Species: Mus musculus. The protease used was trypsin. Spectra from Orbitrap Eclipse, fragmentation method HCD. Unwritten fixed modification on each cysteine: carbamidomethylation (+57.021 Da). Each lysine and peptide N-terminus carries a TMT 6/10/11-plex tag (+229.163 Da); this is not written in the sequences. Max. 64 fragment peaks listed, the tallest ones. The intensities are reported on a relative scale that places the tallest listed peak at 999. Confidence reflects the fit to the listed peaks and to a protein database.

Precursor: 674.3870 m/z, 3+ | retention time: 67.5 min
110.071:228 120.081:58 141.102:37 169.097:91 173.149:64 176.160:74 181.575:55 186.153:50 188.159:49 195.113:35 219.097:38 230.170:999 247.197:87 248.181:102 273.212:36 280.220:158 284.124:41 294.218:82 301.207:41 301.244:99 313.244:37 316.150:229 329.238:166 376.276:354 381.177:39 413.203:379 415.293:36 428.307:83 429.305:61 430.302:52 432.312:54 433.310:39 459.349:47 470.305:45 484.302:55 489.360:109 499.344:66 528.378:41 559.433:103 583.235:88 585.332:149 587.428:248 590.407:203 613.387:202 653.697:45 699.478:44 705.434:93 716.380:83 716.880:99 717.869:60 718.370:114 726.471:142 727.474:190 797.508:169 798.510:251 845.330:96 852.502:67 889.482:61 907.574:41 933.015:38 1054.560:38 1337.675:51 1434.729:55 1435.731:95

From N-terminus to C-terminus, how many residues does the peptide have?
A total of 12 residues.

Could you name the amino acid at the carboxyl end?
K, that is, lysine.

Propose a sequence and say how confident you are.
KPPGESDFDTIK
Confidence: 99%
Competing matches: -

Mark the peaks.
m/z 230.17: cleaved tag
m/z 376.28: y1
m/z 587.43: b1
m/z 590.41: y3
m/z 585.33: b7^2+
m/z 489.36: y2
m/z 559.43: a1
m/z 716.88: b9^2+ iso1
m/z 1435.73: y11 iso1
m/z 705.43: y4
m/z 583.24: int. PPGESD
m/z 716.38: b9^2+
m/z 294.22: b1^2+
m/z 852.50: y5
m/z 717.87: y11^2+
m/z 120.08: immonium F
m/z 1434.73: y11
m/z 484.30: b5^2+
m/z 1337.68: y10
m/z 284.12: int. PGE
m/z 381.18: int. PPGE
m/z 1054.56: y7
Probably co-isolated: VVANLAHPPAE/2 at m/z 673.88, with y2 219.10, y3 316.15, y4 413.20, b2 428.31, b3 499.34, b4 613.39, b5 726.47, b6 797.51